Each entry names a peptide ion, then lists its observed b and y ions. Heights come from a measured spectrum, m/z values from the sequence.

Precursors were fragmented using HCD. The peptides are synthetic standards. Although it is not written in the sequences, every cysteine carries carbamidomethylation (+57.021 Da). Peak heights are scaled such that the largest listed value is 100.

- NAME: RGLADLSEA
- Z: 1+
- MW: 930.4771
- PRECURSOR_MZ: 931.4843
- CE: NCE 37
│ peak_mz │ Relative intensity │ label │
│ 214.130 │ 4 │ b2 │
│ 306.130 │ 2 │ y3 │
│ 327.214 │ 4 │ b3 │
│ 398.251 │ 17 │ b4 │
│ 513.278 │ 100 │ b5 │
│ 626.362 │ 3 │ b6 │
│ 713.394 │ 2 │ b7 │
│ 842.437 │ 11 │ b8 │

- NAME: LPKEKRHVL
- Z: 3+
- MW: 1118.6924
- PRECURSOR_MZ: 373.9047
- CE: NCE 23
│ peak_mz │ Relative intensity │ label │
│ 132.102 │ 2 │ y1 │
│ 326.716 │ 4 │ y5^2 │
│ 368.229 │ 2 │ y3 │
│ 445.272 │ 2 │ b7^2 │
│ 455.285 │ 11 │ y7^2 │
│ 468.282 │ 1 │ b4 │
│ 494.806 │ 6 │ b8^2 │
│ 503.811 │ 100 │ y8^2 │
│ 781.468 │ 3 │ y6 │

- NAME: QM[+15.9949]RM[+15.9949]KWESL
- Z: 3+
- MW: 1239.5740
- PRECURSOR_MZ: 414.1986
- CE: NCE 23
│ peak_mz │ Relative intensity │ label │
│ 132.102 │ 77 │ y1 │
│ 219.134 │ 36 │ y2 │
│ 276.101 │ 2 │ b2 │
│ 354.170 │ 1 │ b5^2 │
│ 447.210 │ 6 │ b6^2 │
│ 483.247 │ 8 │ y7^2 │
│ 511.731 │ 24 │ b7^2 │
│ 555.247 │ 100 │ b8^2 │
│ 556.765 │ 9 │ y8^2 │
│ 579.238 │ 6 │ b4 │
│ 662.351 │ 1 │ y5 │
│ 707.333 │ 2 │ b5 │

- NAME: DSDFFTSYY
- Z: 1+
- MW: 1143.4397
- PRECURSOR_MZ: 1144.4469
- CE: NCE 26
│ peak_mz │ Relative intensity │ label │
│ 182.081 │ 2 │ y1 │
│ 203.066 │ 7 │ b2 │
│ 318.093 │ 68 │ b3 │
│ 345.145 │ 45 │ y2 │
│ 432.177 │ 11 │ y3 │
│ 465.162 │ 100 │ b4 │
│ 533.224 │ 28 │ y4 │
│ 612.230 │ 93 │ b5 │
│ 680.293 │ 21 │ y5 │
│ 713.278 │ 74 │ b6 │
│ 800.310 │ 38 │ b7 │
│ 827.361 │ 3 │ y6 │
│ 963.373 │ 23 │ b8 │

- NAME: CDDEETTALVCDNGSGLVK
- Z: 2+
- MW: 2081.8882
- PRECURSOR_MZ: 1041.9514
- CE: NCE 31
│ peak_mz │ Relative intensity │ label │
│ 147.113 │ 7 │ y1 │
│ 246.181 │ 10 │ y2 │
│ 276.065 │ 30 │ b2 │
│ 391.092 │ 52 │ b3 │
│ 520.134 │ 33 │ b4 │
│ 560.340 │ 10 │ y6 │
│ 649.177 │ 24 │ b5 │
│ 674.383 │ 24 │ y7 │
│ 789.410 │ 28 │ y8 │
│ 922.309 │ 8 │ b8 │
│ 949.441 │ 99 │ y9 │
│ 1048.509 │ 100 │ y10 │
│ 1161.593 │ 82 │ y11 │
│ 1232.630 │ 61 │ y12 │
│ 1333.678 │ 45 │ y13 │
│ 1434.726 │ 32 │ y14 │